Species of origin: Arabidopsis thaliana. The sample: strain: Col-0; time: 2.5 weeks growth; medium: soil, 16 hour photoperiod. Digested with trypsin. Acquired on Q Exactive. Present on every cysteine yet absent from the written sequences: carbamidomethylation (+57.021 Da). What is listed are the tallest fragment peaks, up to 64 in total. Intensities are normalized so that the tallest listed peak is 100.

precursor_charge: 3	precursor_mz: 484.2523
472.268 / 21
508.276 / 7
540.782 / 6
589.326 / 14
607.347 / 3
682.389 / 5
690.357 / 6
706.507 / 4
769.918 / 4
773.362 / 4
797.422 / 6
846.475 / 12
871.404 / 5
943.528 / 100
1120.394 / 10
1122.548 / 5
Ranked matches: {"ASDPHPPAAVFVDK": 0.99}
Modified residues: none
Chemical formula: C66H99N17O20
Calculated monoisotopic mass: 1449.7252 Da
Precursor mass error: +6.8 ppm
Protein match: Succinate--CoA ligase [ADP-forming] subunit alpha-1, mitochondrial (At5g08300, P68209)
Residues: 43-56
Taxon: Arabidopsis thaliana
Peptide ends: one end was not made by the enzyme
Order taken from the database: S2-D3, P4-H5, P7-A8, F11-K14
Labelled peaks: 943.528 = y9, 472.268 = y9^2+, 589.326 = y11^2+, 846.475 = y8, 508.276 = y4, 690.357 = y13^2+, 773.362 = b8, 607.347 = y5